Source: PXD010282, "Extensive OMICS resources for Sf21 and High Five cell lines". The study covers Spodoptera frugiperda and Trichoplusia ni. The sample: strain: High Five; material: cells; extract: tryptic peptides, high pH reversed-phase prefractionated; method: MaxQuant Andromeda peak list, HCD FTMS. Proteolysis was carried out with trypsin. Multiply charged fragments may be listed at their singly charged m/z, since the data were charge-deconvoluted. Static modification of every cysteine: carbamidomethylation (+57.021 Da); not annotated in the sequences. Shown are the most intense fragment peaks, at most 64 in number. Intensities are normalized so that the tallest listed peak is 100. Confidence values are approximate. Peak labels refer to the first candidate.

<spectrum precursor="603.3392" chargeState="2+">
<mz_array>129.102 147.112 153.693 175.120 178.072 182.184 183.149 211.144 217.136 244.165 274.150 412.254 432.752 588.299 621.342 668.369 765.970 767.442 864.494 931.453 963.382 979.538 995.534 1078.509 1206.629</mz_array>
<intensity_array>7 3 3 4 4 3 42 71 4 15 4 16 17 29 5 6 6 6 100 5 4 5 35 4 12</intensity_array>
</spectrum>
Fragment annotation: 147.112 is y1; 244.165 is y2; 412.254 is y4; 668.369 is y6; 767.442 is y7; 864.494 is y8; 432.752 is y8^2+; 995.534 is y9; 211.144 is b2; 129.102 is y1-18; 183.149 is a2
Peptide candidates:
* PLMPVQQPAPK, 0.99
PTMs: none | Monoisotopic mass: 1204.6638 Da | Precursor mass error: +0.0 ppm | Matched intensity: 78% | Cleavages seen: 7 of 10 | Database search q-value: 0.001 | Order not shown by the fragments: P1-L2, P8-A9